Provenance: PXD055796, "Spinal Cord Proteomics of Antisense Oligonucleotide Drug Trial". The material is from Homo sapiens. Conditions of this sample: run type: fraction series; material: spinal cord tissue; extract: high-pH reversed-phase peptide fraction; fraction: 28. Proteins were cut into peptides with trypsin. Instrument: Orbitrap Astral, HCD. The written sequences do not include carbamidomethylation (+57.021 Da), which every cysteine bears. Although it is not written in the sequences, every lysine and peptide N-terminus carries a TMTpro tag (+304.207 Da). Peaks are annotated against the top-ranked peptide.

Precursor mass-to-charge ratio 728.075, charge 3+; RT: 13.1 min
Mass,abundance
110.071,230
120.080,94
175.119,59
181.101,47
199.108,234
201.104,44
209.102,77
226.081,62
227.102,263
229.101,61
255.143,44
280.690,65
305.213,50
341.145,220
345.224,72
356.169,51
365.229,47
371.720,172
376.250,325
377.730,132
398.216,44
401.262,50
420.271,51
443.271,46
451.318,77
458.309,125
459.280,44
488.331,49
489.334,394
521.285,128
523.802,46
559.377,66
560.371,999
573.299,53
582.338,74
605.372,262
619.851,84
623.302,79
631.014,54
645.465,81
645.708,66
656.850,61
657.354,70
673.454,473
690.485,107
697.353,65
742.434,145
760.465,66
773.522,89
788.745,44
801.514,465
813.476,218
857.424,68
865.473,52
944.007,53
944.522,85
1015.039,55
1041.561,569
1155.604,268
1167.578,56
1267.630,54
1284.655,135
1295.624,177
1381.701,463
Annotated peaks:
175.119,y1 +R
345.224,y3 +LG
458.309,y4 +L
605.372,y5 +F
742.434,y6 +H
371.720,y6^2
813.476,y7 +A
944.522,y8 +M
1041.561,y9 +P
521.285,y9^2
1155.604,y10 +N
1284.655,y11 +E
1381.701,y12 +P
376.250,b1 +A
489.334,b2 +I
560.371,b3 +A
673.454,b4 +L
801.514,b5 +Q
1267.630,y11-NH3
773.522,a5
199.108,internal PE-CO
201.104,internal PM-CO
209.102,internal AH
227.102,internal PE
229.101,internal PM
341.145,internal PEN
356.169,internal AHF
398.216,internal HFL
110.071,immonium H
120.080,immonium F
305.213,cleaved tag
Potential peptides:
#1 AIALQPENPMAHFLLGR | almost certain
Modifications: only the fixed ones | Elemental formula: C93[13C]7H161N25[15N]2O25S | Cleavages seen: 15 of 16 | Measured neutral mass: 2181.203 Da | Residues whose order the peaks leave open: L15-G16